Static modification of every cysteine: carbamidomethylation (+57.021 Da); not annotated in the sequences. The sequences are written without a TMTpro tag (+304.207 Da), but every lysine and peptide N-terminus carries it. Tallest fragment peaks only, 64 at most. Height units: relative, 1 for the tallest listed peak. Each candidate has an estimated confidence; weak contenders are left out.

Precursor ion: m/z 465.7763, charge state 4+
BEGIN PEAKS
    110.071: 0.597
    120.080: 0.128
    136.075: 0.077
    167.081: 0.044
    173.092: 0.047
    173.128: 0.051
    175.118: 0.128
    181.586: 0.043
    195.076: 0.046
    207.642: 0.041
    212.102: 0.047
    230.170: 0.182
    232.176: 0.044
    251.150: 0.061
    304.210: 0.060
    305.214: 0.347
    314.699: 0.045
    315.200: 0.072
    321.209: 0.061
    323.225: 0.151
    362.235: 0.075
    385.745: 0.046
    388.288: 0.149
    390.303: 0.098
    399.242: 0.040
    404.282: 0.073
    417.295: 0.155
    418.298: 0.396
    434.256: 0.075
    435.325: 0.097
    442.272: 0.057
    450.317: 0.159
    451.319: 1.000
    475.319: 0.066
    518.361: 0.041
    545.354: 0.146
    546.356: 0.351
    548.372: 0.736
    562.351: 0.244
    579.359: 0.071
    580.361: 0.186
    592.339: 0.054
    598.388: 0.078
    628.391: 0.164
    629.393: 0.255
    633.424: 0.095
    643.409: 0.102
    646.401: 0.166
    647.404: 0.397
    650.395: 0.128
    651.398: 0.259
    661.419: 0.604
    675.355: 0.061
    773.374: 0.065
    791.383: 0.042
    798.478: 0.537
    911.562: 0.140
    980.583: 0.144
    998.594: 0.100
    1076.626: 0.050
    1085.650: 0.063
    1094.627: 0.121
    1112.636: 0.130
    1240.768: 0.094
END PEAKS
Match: GISVHISNAEPK, probability 0.99
Modifications: only the fixed ones | Theoretical neutral mass: 1859.0762 Da | Mass error: -0.1 ppm | Cleavages seen: 11 of 11 | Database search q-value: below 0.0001 | Protein's organism: Mus musculus | Order taken from the database: none
Ion assignments:
451.319	y1
548.372	y2
362.235	b1
475.319	b2
562.351	b3
661.419	b4
798.478	b5
911.562	b6
998.594	b7
1112.636	b8
592.339	b9^2
643.409	b4-H2O
980.583	b7-H2O
1094.627	b8-H2O
633.424	a4
251.150	HI internal
110.071	immonium H
305.214	whole tag

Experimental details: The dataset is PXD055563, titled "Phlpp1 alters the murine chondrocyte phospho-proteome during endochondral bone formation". The biological material was derived from Mus musculus. Conditions of this sample: material: chondrocytes; extract: total protein (unenriched); fraction: 09. Digested with trypsin. For these measurements the instrument was Orbitrap Fusion Lumos.